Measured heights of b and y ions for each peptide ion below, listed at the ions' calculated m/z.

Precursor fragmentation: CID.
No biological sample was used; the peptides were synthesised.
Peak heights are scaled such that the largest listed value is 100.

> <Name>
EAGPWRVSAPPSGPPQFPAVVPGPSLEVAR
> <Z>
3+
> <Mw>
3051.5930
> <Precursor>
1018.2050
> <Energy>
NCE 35
1050.0679 100.0 y21^2
925.5101 67.0 y9
954.4792 58.0 b9
1064.5524 46.0 b21^2
1051.5320 40.0 b10
880.9883 33.0 y17^2
1291.7368 32.0 y13
1292.6382 27.0 b13
807.9048 13.0 b16^2
909.4991 10.0 y18^2
883.4421 7.0 b8
965.4839 6.0 b19^2
1024.5786 6.0 y10
1085.5864 6.0 y22^2
646.8228 5.0 b13^2
1235.6167 5.0 b12
828.4574 4.0 y8
1001.5414 4.0 y20^2
1123.6470 4.0 y11
1761.8707 4.0 b17
463.2587 3.0 y9^2
719.9062 3.0 y14^2
796.4100 3.0 b7
1129.1024 3.0 y23^2
1438.8053 3.0 y14
1439.7479 3.0 b29^2
697.3416 2.0 b6
771.4359 2.0 y7
953.0151 2.0 y19^2
1194.6841 2.0 y12
1256.6871 2.0 y25^2
512.7929 1.0 y10^2
695.3491 1.0 b14^2
832.4620 1.0 y16^2
1178.6366 1.0 y24^2
1614.8024 1.0 b16

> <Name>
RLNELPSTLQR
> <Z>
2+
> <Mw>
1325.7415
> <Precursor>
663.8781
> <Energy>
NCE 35
814.4781 100.0 y7
517.3093 94.0 y4
513.2780 87.0 b4
626.3621 76.0 b5
701.3940 58.0 y6
1152.6372 43.0 b10
1024.5786 34.0 b9
1170.6477 30.0 y10
911.4945 25.0 b8
1057.5636 16.0 y9
472.2640 14.0 y8^2
416.2616 12.0 y3
810.4468 12.0 b7
512.7929 11.0 b9^2
384.2354 10.0 b3
604.3413 9.0 y5
943.5208 9.0 y8
270.1924 6.0 b2
576.8222 5.0 b10^2
303.1775 4.0 y2
313.6847 4.0 b5^2
723.4148 4.0 b6
456.2509 3.0 b8^2
585.8275 3.0 y10^2
351.2007 2.0 y6^2
407.7427 2.0 y7^2
405.7271 1.0 b7^2
529.2855 1.0 y9^2

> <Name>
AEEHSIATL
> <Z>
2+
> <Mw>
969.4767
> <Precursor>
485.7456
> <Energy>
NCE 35
738.3417 100.0 b7
839.3893 79.0 b8
420.1983 59.0 b8^2
233.1496 58.0 y2
467.1885 40.0 b4
667.3046 39.0 b6
201.0870 18.0 b2
304.1867 13.0 y3
770.4043 12.0 y7
234.0979 5.0 b4^2
450.2271 4.0 y8^2
554.2205 3.0 b5
369.6745 2.0 b7^2
385.7058 2.0 y7^2
417.2708 2.0 y4
504.3028 2.0 y5
641.3617 2.0 y6
330.1296 1.0 b3

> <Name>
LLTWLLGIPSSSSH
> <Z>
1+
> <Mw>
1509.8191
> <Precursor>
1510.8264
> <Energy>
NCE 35
601.2576 100.0 y6
771.3632 22.0 y8
910.5760 16.0 b8
884.4472 15.0 y9
797.4920 11.0 b7
997.5313 11.0 y10
1284.6583 8.0 y12
714.3417 7.0 y7
1183.6106 7.0 y11
1268.7249 3.0 b12
1355.7570 3.0 b13
504.2049 2.0 y5
514.3024 2.0 b4

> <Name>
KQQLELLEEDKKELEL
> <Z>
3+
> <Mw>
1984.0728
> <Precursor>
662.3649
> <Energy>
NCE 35
928.9962 100.0 y15^2
862.9751 56.0 b14^2
864.9669 55.0 y14^2
740.4301 52.0 b6
927.4964 40.0 b15^2
741.9117 37.0 b12^2
853.5142 35.0 b7
627.3461 33.0 b5
613.8168 27.0 b10^2
380.2342 18.0 y6^2
631.3661 18.0 y5
800.9376 18.0 y13^2
982.5568 18.0 b8
874.4880 16.0 y7
1003.5306 14.0 y8
437.7477 13.0 y7^2
502.2690 13.0 y8^2
806.4330 13.0 b13^2
744.3956 12.0 y12^2
1132.5732 12.0 y9
566.7902 11.0 y9^2
623.3323 11.0 y10^2
679.8743 11.0 y11^2
1111.5994 10.0 b9
1226.6263 10.0 b10
491.7820 9.0 b8^2
498.3035 9.0 b4
759.4611 9.0 y6
503.2711 8.0 y4
556.3033 8.0 b9^2
370.7187 7.0 b6^2
374.2286 6.0 y3
385.2194 6.0 b3
314.1767 5.0 b5^2
427.2607 5.0 b7^2
1245.6572 4.0 y10
257.1608 3.0 b2
261.1445 3.0 y2
677.8643 3.0 b11^2
1358.7413 2.0 y11

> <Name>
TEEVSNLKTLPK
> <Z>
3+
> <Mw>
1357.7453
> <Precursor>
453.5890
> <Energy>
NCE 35
564.8348 100.0 y10^2
244.1656 82.0 y2
558.3008 48.0 b10^2
231.0975 38.0 b2
407.2633 28.0 y7^2
500.3135 27.0 y9^2
629.3561 26.0 y11^2
357.2496 21.0 y3
360.1401 18.0 b3
458.2973 18.0 y4
459.2086 12.0 b4
606.8271 12.0 b11^2
501.7588 11.0 b9^2
147.1128 10.0 y1
586.3923 10.0 y5
546.2406 9.0 b5
229.6523 6.0 y4^2
900.5513 6.0 y8
293.6998 5.0 y5^2
660.2835 4.0 b6
901.4625 4.0 b8
813.5193 3.0 y7
1002.5102 2.0 b9
350.2418 1.0 y6^2
773.3676 1.0 b7
999.6197 1.0 y9

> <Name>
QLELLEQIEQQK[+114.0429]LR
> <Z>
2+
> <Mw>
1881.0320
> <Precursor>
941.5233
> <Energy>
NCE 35
915.5007 100.0 y6
786.4581 61.0 y5
658.3995 59.0 y4
1285.6859 54.0 y9
1156.6433 53.0 y8
1028.5847 49.0 y7
530.3409 45.0 y3
1398.7699 19.0 y10
854.4618 18.0 b7
726.4033 16.0 b6
967.5459 15.0 b8
1096.5885 13.0 b9
699.8886 12.0 y10^2
820.9520 12.0 y12^2
484.2766 11.0 b4
597.3607 11.0 b5
1224.6471 11.0 b10
288.2030 10.0 y2
371.1925 10.0 b3
1352.7056 10.0 b11
1707.9276 10.0 b13
756.4307 9.0 y11^2
578.8253 8.0 y8^2
1511.8540 8.0 y11
1594.8435 8.0 b12
877.4940 4.0 y13^2
643.3466 3.0 y9^2
1640.8966 3.0 y12

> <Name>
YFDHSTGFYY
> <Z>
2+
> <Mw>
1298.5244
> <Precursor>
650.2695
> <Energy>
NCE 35
955.3945 100.0 b8
559.7325 80.0 b9^2
1118.4578 69.0 b9
345.1445 59.0 y2
751.3046 8.0 b6
808.3260 8.0 b7
989.4000 8.0 y8
478.2009 6.0 b8^2
311.1390 5.0 b2
549.2344 3.0 y4
563.2249 3.0 b4
492.2129 2.0 y3
737.3141 2.0 y6
874.3730 2.0 y7
426.1660 1.0 b3
568.7378 1.0 y9^2
1136.4684 1.0 y9

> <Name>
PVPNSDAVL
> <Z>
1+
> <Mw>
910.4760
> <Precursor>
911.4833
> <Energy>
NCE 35
715.3621 100.0 y7
780.3887 51.0 b8
681.3203 14.0 b7
610.2831 13.0 b6
495.2562 3.0 b5
408.2242 2.0 b4
814.4305 1.0 y8

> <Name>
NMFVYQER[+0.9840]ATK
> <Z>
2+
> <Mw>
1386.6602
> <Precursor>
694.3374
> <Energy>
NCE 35
896.4472 100.0 y7
393.1591 72.0 b3
637.3159 68.0 y10^2
246.0907 53.0 b2
995.5156 53.0 y8
492.2275 42.0 b4
1142.5841 34.0 y9
733.3839 31.0 y6
605.3253 30.0 y5
319.1976 29.0 y3
476.2827 29.0 y4
621.2846 29.0 b10^2
655.2908 28.0 b5
1241.5619 21.0 b10
1069.4772 17.0 b8
912.3920 15.0 b7
783.3494 12.0 b6
535.2422 8.0 b8^2
1140.5143 8.0 b9
248.1605 6.0 y2
571.7957 6.0 y9^2
303.1663 5.0 y5^2
367.1956 3.0 y6^2
448.7273 3.0 y7^2
498.2614 3.0 y8^2

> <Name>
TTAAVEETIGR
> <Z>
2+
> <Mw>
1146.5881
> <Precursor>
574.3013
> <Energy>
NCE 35
704.3574 100.0 y6
803.4258 57.0 y7
945.5000 41.0 y9
345.1768 37.0 b4
444.2453 26.0 b5
446.2722 24.0 y4
874.4629 23.0 y8
232.1404 18.0 y2
473.2536 18.0 y9^2
203.1026 8.0 b2
274.1397 8.0 b3
702.3304 8.0 b7
175.1190 7.0 y1
916.4622 6.0 b9
973.4836 5.0 b10
402.2165 4.0 y7^2
523.7775 2.0 y10^2